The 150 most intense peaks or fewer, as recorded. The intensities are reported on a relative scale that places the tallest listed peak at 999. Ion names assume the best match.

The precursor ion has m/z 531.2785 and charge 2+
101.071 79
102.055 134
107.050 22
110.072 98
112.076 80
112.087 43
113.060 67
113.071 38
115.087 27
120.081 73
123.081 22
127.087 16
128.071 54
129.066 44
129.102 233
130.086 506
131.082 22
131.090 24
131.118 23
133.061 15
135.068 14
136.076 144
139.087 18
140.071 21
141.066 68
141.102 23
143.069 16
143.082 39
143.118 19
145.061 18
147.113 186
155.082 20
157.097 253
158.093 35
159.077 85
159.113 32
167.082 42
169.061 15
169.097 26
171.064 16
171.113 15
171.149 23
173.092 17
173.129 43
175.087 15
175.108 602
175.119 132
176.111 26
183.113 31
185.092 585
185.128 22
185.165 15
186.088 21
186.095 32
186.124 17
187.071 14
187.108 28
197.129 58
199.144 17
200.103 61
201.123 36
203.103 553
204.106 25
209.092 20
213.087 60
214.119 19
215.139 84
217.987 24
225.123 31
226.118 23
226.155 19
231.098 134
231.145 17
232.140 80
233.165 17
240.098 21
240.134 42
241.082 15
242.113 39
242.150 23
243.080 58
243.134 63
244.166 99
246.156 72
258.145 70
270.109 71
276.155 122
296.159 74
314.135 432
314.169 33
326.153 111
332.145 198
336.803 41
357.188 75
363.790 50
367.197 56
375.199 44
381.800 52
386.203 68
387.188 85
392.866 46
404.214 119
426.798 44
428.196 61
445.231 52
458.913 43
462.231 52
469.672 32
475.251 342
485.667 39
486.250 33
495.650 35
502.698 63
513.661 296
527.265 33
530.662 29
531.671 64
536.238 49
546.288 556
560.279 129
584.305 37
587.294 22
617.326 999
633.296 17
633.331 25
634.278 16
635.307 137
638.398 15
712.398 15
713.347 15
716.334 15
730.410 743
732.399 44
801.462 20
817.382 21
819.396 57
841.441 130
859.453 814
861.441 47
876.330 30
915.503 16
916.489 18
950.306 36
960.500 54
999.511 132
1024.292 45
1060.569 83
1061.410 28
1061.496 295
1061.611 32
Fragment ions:
m/z 147.11: y1+ +K
m/z 276.16: y2+ +E
m/z 404.21: y3+ +Q
m/z 475.25: y4+ +A
m/z 546.29: y5+ +A
m/z 617.33: y6+ +A
m/z 730.41: y7+ +L
m/z 859.45: y8+ +E
m/z 960.50: y9+ +T
m/z 203.10: b2+ +TT
m/z 332.15: b3+ +E
m/z 445.23: b4+ +L
m/z 129.10: y1-H2O+
m/z 130.09: y1-NH3+
m/z 258.15: y2-H2O+
m/z 386.20: y3-H2O+
m/z 387.19: y3-NH3+
m/z 712.40: y7-H2O+
m/z 841.44: y8-H2O+
m/z 185.09: b2-H2O+
m/z 314.14: b3-H2O+
m/z 175.11: a2+
m/z 115.09: int AA-CO
m/z 143.08: int AA
m/z 185.13: int LA
m/z 200.10: int AQ
m/z 213.09: int TE-H2O
m/z 214.12: int AAA
m/z 215.14: int EL-CO
m/z 225.12: int EL-H2O
m/z 231.10: int TE
m/z 243.13: int EL
m/z 296.16: int ELA-H2O
m/z 314.17: int ELA
m/z 101.07: immonium Q
m/z 102.06: immonium E
m/z 131.09: y1-NH3+ iso1
m/z 176.11: a2+ iso1
m/z 204.11: b2+ iso1
Top candidate: TTELAAAQEK, high, 99%
Modifications: none
Formula: C44H76N12O18
Calculated monoisotopic mass: 1060.5401 Da
Precursor error: +2.3 ppm
Explained intensity: 61%
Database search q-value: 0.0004
Neutral mass: 1060.542 Da
Residues the ladder does not order: none

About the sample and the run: organism=Nicotiana benthamiana. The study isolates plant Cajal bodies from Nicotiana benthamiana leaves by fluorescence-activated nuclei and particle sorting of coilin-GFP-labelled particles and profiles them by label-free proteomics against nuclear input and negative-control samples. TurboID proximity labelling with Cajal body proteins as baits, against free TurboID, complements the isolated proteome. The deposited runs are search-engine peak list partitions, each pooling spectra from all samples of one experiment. Enzymatic digestion was performed using trypsin. Note that fragments of known charge are reported as if singly charged.